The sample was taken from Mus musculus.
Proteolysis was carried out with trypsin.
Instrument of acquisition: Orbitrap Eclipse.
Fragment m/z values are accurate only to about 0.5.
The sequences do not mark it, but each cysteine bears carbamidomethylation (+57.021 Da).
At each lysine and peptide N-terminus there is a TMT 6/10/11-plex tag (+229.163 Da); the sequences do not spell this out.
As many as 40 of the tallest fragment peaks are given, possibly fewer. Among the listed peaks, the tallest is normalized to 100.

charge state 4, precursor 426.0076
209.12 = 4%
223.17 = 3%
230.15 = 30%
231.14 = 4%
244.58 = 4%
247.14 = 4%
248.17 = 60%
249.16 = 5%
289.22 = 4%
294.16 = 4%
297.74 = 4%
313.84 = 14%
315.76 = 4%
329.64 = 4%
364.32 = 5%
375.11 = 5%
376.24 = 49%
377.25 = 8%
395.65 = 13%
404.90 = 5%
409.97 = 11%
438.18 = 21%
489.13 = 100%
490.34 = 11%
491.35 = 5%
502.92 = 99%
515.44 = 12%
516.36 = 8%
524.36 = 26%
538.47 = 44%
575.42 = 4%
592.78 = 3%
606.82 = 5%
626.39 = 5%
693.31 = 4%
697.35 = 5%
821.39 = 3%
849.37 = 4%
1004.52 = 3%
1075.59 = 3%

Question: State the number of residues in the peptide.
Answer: Peptide length = 9 residues.

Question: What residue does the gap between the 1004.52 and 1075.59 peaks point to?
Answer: The spacing of 71.07 matches alanine (A), whose residue mass is 71.04.

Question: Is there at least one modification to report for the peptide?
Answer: No, none.

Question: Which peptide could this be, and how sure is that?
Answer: KACGEAHLK
Conf.: near certain, 99%

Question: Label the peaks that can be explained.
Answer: 376.24 -> y1, 489.13 -> y2, 626.39 -> y3, 313.84 -> y3 2+, 697.35 -> y4, 294.16 -> b1 2+, 329.64 -> b2 2+, 409.97 -> b3 2+, 438.18 -> b4 2+, 1004.52 -> b5, 502.92 -> b5 2+, 1075.59 -> b6, 538.47 -> b6 2+, 606.82 -> b7 2+, 377.25 -> y1 isotope

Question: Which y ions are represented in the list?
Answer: y1, y2, y3 and y4.